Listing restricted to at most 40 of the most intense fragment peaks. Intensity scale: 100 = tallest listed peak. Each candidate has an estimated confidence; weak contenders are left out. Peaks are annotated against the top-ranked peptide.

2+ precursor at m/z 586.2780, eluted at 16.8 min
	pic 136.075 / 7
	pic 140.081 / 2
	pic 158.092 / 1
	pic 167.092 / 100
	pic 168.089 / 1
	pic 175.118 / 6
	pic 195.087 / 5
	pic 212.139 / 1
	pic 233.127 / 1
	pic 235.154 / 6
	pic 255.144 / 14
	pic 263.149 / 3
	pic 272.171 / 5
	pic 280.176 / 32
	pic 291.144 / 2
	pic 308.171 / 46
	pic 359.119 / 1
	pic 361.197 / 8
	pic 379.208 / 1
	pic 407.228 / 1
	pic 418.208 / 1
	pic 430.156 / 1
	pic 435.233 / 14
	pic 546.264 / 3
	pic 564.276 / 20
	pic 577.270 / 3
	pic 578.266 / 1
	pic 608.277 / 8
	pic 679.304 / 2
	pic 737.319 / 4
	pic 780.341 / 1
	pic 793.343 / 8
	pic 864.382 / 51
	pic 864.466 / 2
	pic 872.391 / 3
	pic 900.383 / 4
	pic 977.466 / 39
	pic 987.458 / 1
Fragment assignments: y1 = 175.12, y2 = 272.17, y3 = 435.23, y4 = 564.28, y5 = 679.30, y6 = 793.34, y7 = 864.38, y8 = 977.47, b2 = 308.17, b3 = 379.21, b5 = 608.28, b6 = 737.32, b7 = 900.38, y1-17 = 158.09, y2-17 = 255.14, y3-17 = 418.21, y4-18 = 546.26, b3-18 = 361.20, a1 = 167.09, a2 = 280.18, a7 = 872.39, parent-18^2+ = 577.27, int NDE = 359.12, int ANDE = 430.16, Imm-Y = 136.08
Best candidate: H[Carbamidomethyl]LANDEYPR [70%]; alternatively [Carbamidomethyl]-HLANDEYPR [20%]
Organism: Saccharomyces cerevisiae

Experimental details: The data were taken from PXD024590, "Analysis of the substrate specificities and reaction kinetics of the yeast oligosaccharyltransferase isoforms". Sampled organism(s): Saccharomyces cerevisiae. Sample details: strain: BY4742 derivative; material: purified oligosaccharyltransferase complex; genotype: OST3 complex only (ost6 deletion, OST3 overexpression, OST4-1D4 tag); extract: tryptic peptides, EndoH deglycosylated. The proteins had been digested by trypsin. Data were collected with HCD fragmentation on Q Exactive.